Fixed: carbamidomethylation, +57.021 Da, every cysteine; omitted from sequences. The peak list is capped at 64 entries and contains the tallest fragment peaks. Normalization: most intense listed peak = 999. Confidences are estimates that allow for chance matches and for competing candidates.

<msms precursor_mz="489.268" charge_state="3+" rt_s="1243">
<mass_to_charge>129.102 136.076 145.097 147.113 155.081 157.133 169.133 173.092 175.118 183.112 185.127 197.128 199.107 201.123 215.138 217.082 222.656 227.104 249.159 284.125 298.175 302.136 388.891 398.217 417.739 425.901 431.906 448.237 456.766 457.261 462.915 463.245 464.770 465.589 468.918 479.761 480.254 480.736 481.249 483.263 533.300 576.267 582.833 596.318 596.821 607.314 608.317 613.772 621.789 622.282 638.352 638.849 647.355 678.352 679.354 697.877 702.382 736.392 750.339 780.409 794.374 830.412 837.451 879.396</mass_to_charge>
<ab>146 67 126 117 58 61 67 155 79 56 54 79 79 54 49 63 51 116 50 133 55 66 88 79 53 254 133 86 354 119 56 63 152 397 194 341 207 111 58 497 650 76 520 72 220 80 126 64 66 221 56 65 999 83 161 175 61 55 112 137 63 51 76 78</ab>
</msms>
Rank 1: ATEVHNLQELRR
ID confidence: confident
Explained intensity: 47%
Bonds covered: 7 of 11
Labelled peaks:
175.118,y1
222.656,y3(2+)
464.770,y7(2+)
533.300,y8(2+)
582.833,y9(2+)
388.891,y9(3+)
647.355,y10(2+)
431.906,y10(3+)
697.877,y11(2+)
465.589,y11(3+)
173.092,b2
302.136,b3
638.352,y10-H2O(2+)
155.081,b2-H2O
284.125,b3-H2O
145.097,a2
483.263,parent-H2O(3+)
638.849,y10-H2O(2+) isotope

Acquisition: The sample: run type: standard. Fragmentation mode: HCD. Sample: chemically synthesised peptides.